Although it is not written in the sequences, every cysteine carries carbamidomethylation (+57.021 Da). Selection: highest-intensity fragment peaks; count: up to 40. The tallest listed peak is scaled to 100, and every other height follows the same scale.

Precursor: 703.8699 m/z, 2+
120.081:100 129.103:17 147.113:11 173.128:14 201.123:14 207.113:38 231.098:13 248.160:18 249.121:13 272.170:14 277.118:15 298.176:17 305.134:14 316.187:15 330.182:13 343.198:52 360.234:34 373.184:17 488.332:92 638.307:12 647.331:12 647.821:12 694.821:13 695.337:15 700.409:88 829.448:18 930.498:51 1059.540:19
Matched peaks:
147.113,y1
360.234,y3
488.332,y4
700.409,y6
829.448,y7
930.498,y8
1059.540,y9
647.331,y11++
201.123,b2
129.103,y1-H2O
330.182,b3-H2O
173.128,a2
231.098,ET internal
249.121,FE-CO internal
277.118,FE internal
120.081,immonium F
Peptide call: ISFETEPDKRGK, 99%
Chemical formula: C61H99N17O21 | Theoretical neutral mass: 1405.7201 Da

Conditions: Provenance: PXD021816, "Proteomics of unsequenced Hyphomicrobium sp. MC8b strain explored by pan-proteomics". Source organism: Hyphomicrobium sp. MC8b. Cell pellets lysed in LDS buffer with bead beating; short SDS-PAGE, single gel band in-gel trypsin digestion; nanoLC C18 90-min gradient on Q Exactive HF, Top20 data-dependent HCD, label-free quantification. The sample: strain: MC8b; material: cells; medium: mineral minimal medium; time: exponential phase; genome: PRJEB40967. Cleaved with trypsin. The measurements were made on Q Exactive HF.